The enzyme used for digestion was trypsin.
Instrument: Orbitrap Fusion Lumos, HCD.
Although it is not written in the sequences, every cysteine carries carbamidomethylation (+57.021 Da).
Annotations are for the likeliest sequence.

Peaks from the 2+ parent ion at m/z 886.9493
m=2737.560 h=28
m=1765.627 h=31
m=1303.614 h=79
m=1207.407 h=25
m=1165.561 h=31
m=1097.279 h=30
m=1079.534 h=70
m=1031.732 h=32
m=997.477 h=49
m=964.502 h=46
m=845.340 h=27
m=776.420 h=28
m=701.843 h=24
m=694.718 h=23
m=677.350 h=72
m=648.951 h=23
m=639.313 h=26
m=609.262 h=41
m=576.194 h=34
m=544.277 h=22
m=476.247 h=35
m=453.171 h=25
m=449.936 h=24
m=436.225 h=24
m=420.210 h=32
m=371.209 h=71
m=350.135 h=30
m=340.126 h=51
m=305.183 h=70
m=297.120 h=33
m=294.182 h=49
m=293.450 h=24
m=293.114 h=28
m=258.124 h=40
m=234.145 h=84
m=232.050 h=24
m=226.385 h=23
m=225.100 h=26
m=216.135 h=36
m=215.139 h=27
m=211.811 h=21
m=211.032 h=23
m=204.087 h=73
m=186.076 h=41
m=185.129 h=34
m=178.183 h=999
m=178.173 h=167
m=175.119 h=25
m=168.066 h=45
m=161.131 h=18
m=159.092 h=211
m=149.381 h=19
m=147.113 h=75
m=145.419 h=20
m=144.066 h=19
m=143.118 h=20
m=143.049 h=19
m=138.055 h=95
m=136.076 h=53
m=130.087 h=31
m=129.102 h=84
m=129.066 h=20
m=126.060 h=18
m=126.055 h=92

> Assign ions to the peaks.
147.113 y1 | 234.145 y2 | 305.183 y3 | 420.210 y4 | 677.350 y7 | 776.420 y8 | 964.502 y10 | 1079.534 y11 | 1303.614 y13 | 701.843 y14(2+) | 185.129 b2 | 371.209 b3 | 997.477 b9 | 129.102 y1-H2O | 130.087 y1-NH3 | 216.135 y2-H2O | 1165.561 b11-H2O | 340.126 internal SHD | 159.092 W immonium

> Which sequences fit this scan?
LAWVSHDSTVSVADASK
Match confidence: 0.99
Other candidates: -

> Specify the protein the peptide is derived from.
Actin-related protein 2/3 complex subunit 1A (ARPC1A, Q92747, Homo sapiens), residues 219 to 235 (shared; other genes: 3).